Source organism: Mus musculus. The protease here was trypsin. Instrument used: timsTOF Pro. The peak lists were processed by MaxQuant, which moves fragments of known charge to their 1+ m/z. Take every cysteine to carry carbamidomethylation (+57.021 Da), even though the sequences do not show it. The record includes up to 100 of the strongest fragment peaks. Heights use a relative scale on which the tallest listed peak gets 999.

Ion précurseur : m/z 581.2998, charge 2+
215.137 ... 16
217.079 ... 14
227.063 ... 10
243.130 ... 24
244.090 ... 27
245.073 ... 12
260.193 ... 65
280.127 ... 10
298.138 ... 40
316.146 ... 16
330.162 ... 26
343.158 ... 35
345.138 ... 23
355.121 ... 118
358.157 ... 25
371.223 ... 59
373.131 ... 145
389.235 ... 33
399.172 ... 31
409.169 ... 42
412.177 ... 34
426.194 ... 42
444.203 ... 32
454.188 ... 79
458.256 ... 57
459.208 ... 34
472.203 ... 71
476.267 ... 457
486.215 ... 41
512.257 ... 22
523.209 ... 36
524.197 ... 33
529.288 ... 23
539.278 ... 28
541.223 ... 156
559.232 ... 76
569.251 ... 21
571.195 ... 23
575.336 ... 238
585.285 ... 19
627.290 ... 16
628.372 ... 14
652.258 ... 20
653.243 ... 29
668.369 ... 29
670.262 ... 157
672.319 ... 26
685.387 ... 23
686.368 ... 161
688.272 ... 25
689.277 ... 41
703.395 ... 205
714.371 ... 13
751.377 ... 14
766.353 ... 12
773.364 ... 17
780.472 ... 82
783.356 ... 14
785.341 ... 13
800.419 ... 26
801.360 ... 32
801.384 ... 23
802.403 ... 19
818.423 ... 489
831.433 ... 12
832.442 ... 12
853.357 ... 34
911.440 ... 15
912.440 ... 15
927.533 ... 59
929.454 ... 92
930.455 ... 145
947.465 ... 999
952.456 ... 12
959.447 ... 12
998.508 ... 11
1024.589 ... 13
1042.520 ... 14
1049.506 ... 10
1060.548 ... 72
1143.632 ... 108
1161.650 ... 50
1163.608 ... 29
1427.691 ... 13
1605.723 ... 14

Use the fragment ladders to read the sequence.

The precursor at m/z 581.2998 with charge 2+ has a neutral mass of 1160.585 Da.

y series, read from the C-terminus, beginning at water plus a proton (19.018):
y2 260.193: +241.175 = a gap that fits K + L/I (order open)
y3 389.235: +129.042 = E
y4 476.267: +87.032 = S
y5 575.336: +99.069 = V
y6 703.395: +128.059 = Q
y7 818.423: +115.028 = D
y8 947.465: +129.042 = E
y9 1060.548: +113.083 = L/I
The gap from the last y ion to the whole peptide (MH+) is 101.04, which corresponds to T

b ladder as read from the N-terminus, with a proton (1.007) as the base:
b2 215.137: +214.130 = a gap that fits L/I + T (order open)
b4 459.208: +244.071 = a gap that fits D + E, or M(+15.99) + P (order open)
b? 773.364: +314.156 = a gap that fits K + W, or Q + W (order open)
Delta mass, final b ion to full peptide (MH+ minus water): 370.22 = a gap, left open

Reading, N- to C-terminus: TLEDQVSE(241.175 Da) (unresolved stretches are given as masses). Mass does not tell L from I, so L stands for either.

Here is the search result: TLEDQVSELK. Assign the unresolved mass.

241.175 Da is LK, whose residues add up to 241.179.
Peptide mass: 1160.592 Da (calculated).

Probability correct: 99%
Identified fragments: [(215.137, "b2"), (217.079, "internal SE"), (244.090, "internal DQ"), (260.193, "y2"), (298.138, "internal VSE-H2O"), (316.146, "internal VSE"), (330.162, "internal SEL"), (343.158, "internal DQV"), (355.121, "internal EDQ-H2O"), (358.157, "internal LED"), (371.223, "y3-H2O"), (373.131, "internal EDQ"), (389.235, "y3"), (458.256, "y4-H2O"), (459.208, "b4"), (472.203, "internal EDQV"), (476.267, "y4"), (486.215, "internal LEDQ"), (569.251, "b5-H2O"), (575.336, "y5"), (685.387, "y6-H2O"), (686.368, "y6-NH3"), (703.395, "y6"), (773.364, "b7"), (800.419, "y7-H2O"), (801.384, "y7-NH3"), (818.423, "y7"), (929.454, "y8-H2O"), (947.465, "y8"), (1060.548, "y9")]